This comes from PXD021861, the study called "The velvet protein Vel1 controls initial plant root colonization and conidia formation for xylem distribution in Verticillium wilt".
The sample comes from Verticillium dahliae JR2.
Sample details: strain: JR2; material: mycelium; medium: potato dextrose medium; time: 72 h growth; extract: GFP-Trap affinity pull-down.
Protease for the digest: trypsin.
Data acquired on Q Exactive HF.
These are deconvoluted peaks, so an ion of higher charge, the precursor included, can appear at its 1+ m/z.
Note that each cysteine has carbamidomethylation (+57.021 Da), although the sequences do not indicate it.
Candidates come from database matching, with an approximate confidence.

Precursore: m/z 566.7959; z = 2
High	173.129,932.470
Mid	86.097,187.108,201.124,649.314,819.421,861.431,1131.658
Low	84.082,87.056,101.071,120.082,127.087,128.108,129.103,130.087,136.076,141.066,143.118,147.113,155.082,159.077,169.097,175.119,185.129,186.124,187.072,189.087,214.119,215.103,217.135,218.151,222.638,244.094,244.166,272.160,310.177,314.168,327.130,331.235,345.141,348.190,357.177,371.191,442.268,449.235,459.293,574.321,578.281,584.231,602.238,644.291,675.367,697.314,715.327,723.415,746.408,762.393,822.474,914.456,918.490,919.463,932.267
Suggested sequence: SIADATDQLAK
How sure: very strong, 99%
Modifications: none
Theoretical neutral mass: 1131.5772 Da
Precursor mass error: +0.1 ppm
Share of listed intensity explained: 70%
Bonds covered: 9 of 10
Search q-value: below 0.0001
Protein match: diacylglycerol cholinephosphotransferase (BJF96_g9813, A0AA45AH57)
Position in protein: 838-848
Taxon: Verticillium dahliae
Neutral mass: 1131.577 Da
Residues whose order the peaks leave open: S1-I2
What each peak is:
  84.082 imm(K-NH3)
  86.097 imm(L/I)
  101.071 imm(Q)
  129.103 y1-H2O
  130.087 y1-NH3
  147.113 y1
  159.077 int. AD-CO
  173.129 a2
  185.129 int. IA
  187.072 int. AD
  201.124 b2
  218.151 y2
  244.094 int. DQ
  244.166 a3
  272.160 b3
  327.130 int. TDQ-H2O
  331.235 y3
  345.141 int. TDQ
  357.177 int. DQL
  371.191 int. IADA
  442.268 y4-NH3
  459.293 y4
  574.321 y5
  675.367 y6
  746.408 y7
  861.431 y8
  914.456 y9-H2O
  932.470 y9